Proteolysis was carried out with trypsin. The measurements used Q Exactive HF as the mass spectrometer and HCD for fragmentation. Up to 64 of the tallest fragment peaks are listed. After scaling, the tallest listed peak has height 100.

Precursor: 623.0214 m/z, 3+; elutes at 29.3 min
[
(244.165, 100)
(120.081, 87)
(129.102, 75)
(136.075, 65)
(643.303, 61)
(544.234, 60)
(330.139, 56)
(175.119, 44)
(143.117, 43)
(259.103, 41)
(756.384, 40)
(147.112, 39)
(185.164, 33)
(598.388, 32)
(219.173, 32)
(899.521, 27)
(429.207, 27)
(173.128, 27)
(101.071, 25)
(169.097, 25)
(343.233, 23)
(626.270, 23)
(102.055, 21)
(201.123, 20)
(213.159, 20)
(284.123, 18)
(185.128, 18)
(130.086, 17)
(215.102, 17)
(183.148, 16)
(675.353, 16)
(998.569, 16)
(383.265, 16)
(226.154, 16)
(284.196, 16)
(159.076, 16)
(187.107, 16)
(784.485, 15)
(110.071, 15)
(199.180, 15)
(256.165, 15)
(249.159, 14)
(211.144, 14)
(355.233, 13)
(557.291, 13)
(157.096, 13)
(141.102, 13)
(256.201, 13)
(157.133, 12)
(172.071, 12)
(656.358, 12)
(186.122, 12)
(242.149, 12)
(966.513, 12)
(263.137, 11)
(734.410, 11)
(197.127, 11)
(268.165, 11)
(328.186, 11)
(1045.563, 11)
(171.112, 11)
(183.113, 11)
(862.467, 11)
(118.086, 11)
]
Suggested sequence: (+57.02)-SNAVDVIIVDSVAALVPK
Conf.: moderate, 75%
Matched peaks: y1 at 147.112 | y2 at 244.165 | y3 at 343.233 | y6 at 598.388 | y8 at 784.485 | y9 at 899.521 | b2 at 259.103 | b3 at 330.139 | b4 at 429.207 | b5 at 544.234 | b6 at 643.303 | b7 at 756.384 | y1-H2O at 129.102 | y1-NH3 at 130.086 | y2-H2O at 226.154 | b6-NH3 at 626.270 | internal VAA at 242.149 | internal AAL at 256.165 | internal ALV at 284.196 | internal DVI at 328.186 | internal VAAL at 355.233